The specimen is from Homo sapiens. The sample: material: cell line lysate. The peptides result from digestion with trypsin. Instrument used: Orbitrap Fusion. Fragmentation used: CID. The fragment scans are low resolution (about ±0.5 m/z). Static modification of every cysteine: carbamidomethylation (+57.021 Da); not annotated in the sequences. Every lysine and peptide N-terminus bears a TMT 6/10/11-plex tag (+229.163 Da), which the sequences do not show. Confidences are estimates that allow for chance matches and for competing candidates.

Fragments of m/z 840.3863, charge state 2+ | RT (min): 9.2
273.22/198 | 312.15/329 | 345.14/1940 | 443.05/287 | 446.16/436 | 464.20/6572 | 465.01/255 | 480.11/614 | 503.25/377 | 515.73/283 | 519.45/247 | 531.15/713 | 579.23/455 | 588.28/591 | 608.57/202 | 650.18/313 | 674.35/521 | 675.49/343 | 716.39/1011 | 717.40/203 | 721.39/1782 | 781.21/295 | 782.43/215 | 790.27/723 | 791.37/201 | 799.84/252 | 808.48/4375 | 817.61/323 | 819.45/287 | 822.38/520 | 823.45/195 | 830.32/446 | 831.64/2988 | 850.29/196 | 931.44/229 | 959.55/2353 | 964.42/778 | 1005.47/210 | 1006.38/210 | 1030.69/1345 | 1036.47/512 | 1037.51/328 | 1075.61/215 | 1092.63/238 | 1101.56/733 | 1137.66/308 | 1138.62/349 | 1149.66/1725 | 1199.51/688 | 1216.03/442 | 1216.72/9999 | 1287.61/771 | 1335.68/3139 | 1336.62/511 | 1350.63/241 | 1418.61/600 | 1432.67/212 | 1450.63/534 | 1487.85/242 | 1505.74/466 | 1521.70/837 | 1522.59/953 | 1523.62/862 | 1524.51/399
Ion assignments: 345.14 b(1) | 446.16 y(4)-H2O | 464.20 y(4) | 465.01 y(4) M+1 | 503.25 a(2) | 531.15 b(2) | 579.23 y(5) | 588.28 b(3) | 650.18 y(6) | 716.39 b(4) | 717.40 b(4) M+1 | 721.39 y(7) | 830.32 b(5) | 831.64 precursor-H2O++ | 850.29 y(8) | 931.44 a(6) | 959.55 b(6) | 964.42 y(9) | 1030.69 b(7) | 1075.61 y(10)-NH3 | 1092.63 y(10) | 1101.56 b(8) | 1149.66 y(11) | 1199.51 b(9)-NH3 | 1216.72 b(9) | 1287.61 b(10) | 1335.68 y(12) | 1336.62 y(12) M+1 | 1418.61 b(11) | 1505.74 b(12)
Best hit: DWGQNEAADAMSR, probability 0.99
Chemical formula: C66[13C]4H107N20[15N]O25S; Theoretical neutral mass: 1678.7572 Da; Error: +0.5 ppm; Share of listed intensity explained: 71%; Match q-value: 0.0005; Observed mass: 1678.758 Da; Order not shown by the fragments: none